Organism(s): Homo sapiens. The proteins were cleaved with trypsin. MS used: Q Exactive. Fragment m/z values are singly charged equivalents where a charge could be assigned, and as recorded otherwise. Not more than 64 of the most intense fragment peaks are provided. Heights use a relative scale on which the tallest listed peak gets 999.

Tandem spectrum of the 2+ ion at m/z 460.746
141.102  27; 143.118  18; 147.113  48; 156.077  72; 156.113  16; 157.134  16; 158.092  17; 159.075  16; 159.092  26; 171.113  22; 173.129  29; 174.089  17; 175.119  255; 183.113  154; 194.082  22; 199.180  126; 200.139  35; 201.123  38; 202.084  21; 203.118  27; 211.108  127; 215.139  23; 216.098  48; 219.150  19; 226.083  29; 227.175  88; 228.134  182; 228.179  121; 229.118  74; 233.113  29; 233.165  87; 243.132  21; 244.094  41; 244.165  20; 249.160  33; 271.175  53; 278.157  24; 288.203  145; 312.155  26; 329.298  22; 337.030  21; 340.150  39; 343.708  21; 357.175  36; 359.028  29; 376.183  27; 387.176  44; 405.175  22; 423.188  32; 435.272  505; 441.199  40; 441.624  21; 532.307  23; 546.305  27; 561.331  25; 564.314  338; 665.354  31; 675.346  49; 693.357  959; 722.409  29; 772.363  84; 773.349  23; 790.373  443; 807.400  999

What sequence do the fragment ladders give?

For precursor m/z 460.746 and charge 2+: neutral mass 919.477 Da.

Starting from water plus a proton (19.018), the y series reads from the C-terminus:
y1 175.119: +156.101 = R
y2 288.203: +113.084 = L/I
y3 435.272: +147.069 = F
y4 564.314: +129.042 = E
y5 693.357: +129.043 = E
y6 807.400: +114.043 = N
Remainder from the last y ion to MH+: 113.08 = L/I

b-ion ladder, read starting at the N-terminus, from a single proton (1.007):
b2 228.134: +227.127 = a gap that fits A + R, or L/I + N, or Q + V (order open)
b3 357.175: +129.041 = E

Matched to LNEEFLR, 919.476 Da calc. The masses do not tell L from I, so that choice is not read from the ladders.

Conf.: confident
Labelled peaks:
807.40  y6
693.36  y5
435.27  y3
790.37  y6-NH3
564.31  y4
175.12  y1
228.13  b2
288.20  y2
211.11  b2-NH3
271.18  y2-NH3
675.35  y5-H2O
216.10  internal NE-CO
244.09  internal NE
340.15  b3-NH3
357.18  b3
200.14  a2
226.08  internal NE-H2O
546.31  y4-H2O
158.09  y1-NH3